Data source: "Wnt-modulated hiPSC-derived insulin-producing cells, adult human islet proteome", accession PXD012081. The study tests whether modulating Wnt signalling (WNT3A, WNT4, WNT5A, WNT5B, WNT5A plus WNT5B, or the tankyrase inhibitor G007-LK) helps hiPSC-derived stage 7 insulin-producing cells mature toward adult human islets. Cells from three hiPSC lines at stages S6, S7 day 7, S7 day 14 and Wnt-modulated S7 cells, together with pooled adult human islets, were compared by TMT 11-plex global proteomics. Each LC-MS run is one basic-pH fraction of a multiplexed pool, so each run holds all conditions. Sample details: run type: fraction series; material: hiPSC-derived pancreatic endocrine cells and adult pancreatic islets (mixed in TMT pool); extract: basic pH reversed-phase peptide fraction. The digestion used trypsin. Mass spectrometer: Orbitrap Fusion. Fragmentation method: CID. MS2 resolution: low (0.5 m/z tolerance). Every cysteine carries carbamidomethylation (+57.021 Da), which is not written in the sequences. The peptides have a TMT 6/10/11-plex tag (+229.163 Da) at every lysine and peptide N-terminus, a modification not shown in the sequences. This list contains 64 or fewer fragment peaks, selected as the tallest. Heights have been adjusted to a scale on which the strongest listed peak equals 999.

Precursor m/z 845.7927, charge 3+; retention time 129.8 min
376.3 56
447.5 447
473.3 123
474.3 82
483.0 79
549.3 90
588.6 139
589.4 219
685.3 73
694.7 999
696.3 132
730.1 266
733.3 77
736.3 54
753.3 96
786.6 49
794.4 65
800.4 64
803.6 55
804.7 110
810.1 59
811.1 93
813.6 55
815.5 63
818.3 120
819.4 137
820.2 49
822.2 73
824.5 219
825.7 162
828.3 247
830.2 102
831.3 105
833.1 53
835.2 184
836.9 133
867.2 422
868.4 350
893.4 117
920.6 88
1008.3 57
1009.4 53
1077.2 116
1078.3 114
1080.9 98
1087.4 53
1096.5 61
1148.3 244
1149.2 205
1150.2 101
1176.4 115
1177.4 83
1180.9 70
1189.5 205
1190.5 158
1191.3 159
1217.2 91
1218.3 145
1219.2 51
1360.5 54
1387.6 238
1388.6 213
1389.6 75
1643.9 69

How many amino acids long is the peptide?
The peptide is 17 residues long.

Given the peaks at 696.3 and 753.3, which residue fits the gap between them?
The distance between the peaks is 57.0, which fits the residue mass of glycine (G), 57.0.

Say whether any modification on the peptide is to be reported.
No, none to report.

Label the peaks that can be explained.
y8^2 at 694.7, y3^2 at 447.5, b6 at 867.2, y9^2 at 730.1, b9 at 1148.3, y8 at 1387.6, y8 M+1 at 1388.6, b9 M+1 at 1149.2, y11^2 at 835.2, b4 at 696.3, y3 at 893.4, b8 at 1077.2, y6 at 1176.4, b16^2 at 1080.9, b5 at 753.3, b3 at 549.3, y13^2 at 920.6, y6 M+1 at 1177.4, y8-H2O^2 at 685.3, y16^2 at 1096.5, y4 at 1008.3, y1 at 376.3, y10^2 at 786.6

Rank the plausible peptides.
DGFFGNPLAPNPADKCK (0.99)

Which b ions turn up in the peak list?
b3, b4, b5, b6, b8, b9 and b16.

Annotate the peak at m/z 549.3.
m/z 549.3 is b3: the first 3 residues (DGF), charge 1+.

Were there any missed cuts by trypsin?
The enzyme failed to cut after K15, giving a count of 1.